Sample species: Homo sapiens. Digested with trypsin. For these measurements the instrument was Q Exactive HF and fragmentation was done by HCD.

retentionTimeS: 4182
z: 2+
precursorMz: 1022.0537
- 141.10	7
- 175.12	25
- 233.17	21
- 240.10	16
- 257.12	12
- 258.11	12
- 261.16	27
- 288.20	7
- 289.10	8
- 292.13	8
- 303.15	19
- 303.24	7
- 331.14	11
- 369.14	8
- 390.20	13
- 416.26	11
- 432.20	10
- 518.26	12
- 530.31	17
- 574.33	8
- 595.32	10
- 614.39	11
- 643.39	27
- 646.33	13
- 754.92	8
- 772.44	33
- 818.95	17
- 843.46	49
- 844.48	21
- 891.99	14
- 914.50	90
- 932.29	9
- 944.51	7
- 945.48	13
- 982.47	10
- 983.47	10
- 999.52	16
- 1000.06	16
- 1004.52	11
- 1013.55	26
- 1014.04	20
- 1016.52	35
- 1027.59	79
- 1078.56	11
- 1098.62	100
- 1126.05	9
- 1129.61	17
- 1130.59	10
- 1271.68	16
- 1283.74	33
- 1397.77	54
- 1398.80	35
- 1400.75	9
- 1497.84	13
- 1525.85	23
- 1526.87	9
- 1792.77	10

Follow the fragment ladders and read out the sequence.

Precursor record: m/z 1022.0537 | charge 2+ | neutral mass 2042.093 Da.

The y ladder begins at 19.018 (water plus a proton) and is read from the C-terminus:
y1 175.12: +156.10 = R
y2 288.20: +113.08 = L/I
y3 416.26: +128.06 = Q
y4 530.31: +114.05 = N
y5 643.39: +113.08 = L/I
y6 772.44: +129.05 = E
y7 843.46: +71.02 = A
y8 914.50: +71.04 = A
y9 1027.59: +113.09 = L/I
y10 1098.62: +71.03 = A
y11 1283.74: +185.12 = K(+57.02)
y12 1397.77: +114.03 = N
Going from the last y ion to the whole peptide (MH+): 645.33 = a gap (residues unknown)

b-ion series, N-terminus onward, starting at 1.007 (a proton):
b2 261.16: +260.15 = a gap (could be F + L/I, in either order)
b3 390.20: +129.04 = E
b4 518.26: +128.06 = Q
b5 646.33: +128.07 = Q
b7 945.48: +299.15 = a gap (could be L/I + W, in either order)
b8 1016.52: +71.04 = A
b9 1129.61: +113.09 = L/I
b11 1271.68: +142.07 = perhaps A + A

That gives <gap 260.15>EQQNK(cam)ALAAELNQLR; these steps do not settle the rest. Any L could be I.

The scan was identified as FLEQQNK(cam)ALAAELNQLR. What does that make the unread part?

- FL: calculated 260.152, observed 260.15
The whole peptide comes to 2042.091 Da, against 2042.093 measured.

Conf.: 90%
Peak identities: 175.12 -> y1 +R | 288.20 -> y2 +L | 416.26 -> y3 +Q | 530.31 -> y4 +N | 643.39 -> y5 +L | 772.44 -> y6 +E | 843.46 -> y7 +A | 914.50 -> y8 +A | 1027.59 -> y9 +L | 1098.62 -> y10 +A | 1283.74 -> y11 +K(cam) | 1397.77 -> y12 +N | 1525.85 -> y13 +Q | 891.99 -> y15²⁺ +EQ | 261.16 -> b2 +FL | 390.20 -> b3 +E | 518.26 -> b4 +Q | 646.33 -> b5 +Q | 945.48 -> b7 +NK(cam) | 1016.52 -> b8 +A | 1129.61 -> b9 +L | 1271.68 -> b11 +AA | 754.92 -> y13-NH3²⁺ | 818.95 -> y14-NH3²⁺ | 233.17 -> a2 | 1013.55 -> parent-NH3²⁺ | 240.10 -> int. EQ-H2O | 257.12 -> int. QQ | 258.11 -> int. EQ